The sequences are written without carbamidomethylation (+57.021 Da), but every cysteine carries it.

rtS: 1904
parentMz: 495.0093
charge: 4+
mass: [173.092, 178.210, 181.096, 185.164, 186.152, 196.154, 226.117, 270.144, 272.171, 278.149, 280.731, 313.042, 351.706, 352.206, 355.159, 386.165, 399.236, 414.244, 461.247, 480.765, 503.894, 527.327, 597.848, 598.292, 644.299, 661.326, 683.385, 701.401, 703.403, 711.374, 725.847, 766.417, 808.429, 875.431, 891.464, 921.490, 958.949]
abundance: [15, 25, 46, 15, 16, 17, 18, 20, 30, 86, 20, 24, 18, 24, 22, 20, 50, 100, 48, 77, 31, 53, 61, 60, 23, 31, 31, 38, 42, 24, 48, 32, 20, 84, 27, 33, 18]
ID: HRIELGSGALGDDEIAAPR
Match probability: 0.90
Not ruled out: nothing close
Modifications: none
Precursor error: +0.3 ppm
Intensity explained: 29%
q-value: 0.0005
Neutral mass: 1976.008 Da
Order not fixed by the main ion series: H1-A9, L10-D13, P18-R19
Annotation: y2 at 272.171; y4 at 414.244; y5 at 527.327; b9 at 921.490; b9^2 at 461.247; b13^2 at 661.326; b14^2 at 725.847; internal RIE at 399.236

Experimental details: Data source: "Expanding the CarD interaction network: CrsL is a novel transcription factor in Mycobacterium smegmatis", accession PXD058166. The sample comes from Mycolicibacterium smegmatis. Sample details: material: cells; genotype: CarD-FLAG; treatment: anhydrotetracycline induction; dose: 1 ng/mL anhydrotetracycline; time: stationary phase (24 h); medium: Middlebrook 7H9 with 0.2% glycerol and 0.05% Tween 80; extract: anti-FLAG immunoprecipitation eluate. The proteins were cleaved with trypsin. Which instrument and fragmentation? Orbitrap Fusion Lumos and HCD.